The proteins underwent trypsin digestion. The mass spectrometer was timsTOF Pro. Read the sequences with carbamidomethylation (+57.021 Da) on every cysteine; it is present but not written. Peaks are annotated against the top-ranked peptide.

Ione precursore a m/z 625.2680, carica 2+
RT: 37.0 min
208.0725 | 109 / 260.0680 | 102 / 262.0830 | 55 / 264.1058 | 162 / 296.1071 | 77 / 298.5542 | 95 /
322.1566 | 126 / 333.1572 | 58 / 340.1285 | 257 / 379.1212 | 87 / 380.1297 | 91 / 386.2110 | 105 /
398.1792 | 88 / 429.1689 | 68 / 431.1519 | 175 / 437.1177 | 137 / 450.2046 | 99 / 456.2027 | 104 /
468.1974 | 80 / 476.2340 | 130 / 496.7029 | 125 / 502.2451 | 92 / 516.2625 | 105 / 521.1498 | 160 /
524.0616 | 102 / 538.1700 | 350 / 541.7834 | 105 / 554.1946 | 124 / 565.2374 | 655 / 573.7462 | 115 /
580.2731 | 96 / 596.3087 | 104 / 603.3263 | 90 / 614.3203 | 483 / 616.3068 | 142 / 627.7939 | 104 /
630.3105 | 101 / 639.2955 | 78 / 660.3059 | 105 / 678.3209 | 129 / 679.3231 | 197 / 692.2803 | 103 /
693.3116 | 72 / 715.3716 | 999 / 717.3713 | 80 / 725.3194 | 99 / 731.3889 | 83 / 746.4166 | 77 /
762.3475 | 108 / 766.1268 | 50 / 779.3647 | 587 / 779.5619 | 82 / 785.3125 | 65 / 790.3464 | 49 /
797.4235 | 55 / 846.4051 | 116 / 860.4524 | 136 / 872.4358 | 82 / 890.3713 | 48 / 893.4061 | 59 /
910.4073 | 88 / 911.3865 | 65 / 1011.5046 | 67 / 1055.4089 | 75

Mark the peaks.
y6-CH4SO+	715.3716
y4+	565.2374
y6+	779.3647
y5-CH4SO+	614.3203
b3+	340.1285
y5+	678.3209
y2+	322.1566
b5-H2O+	554.1946
y7-CH4SO+	846.4051
b2-H2O+	208.0725
y6-NH3+	762.3475
y3-CH4SO+	386.2110
y5-H2O+	660.3059
y3+	450.2046
y7+	910.4073

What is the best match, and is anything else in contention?
[Gln->pyro-Glu]-QNNMTLDQM[Oxidation]R (99%)

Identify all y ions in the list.
y2, y3, y4, y5, y6 and y7.

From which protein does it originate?
Chaperone SurA (surA, P0ABZ8), residues 106 to 115.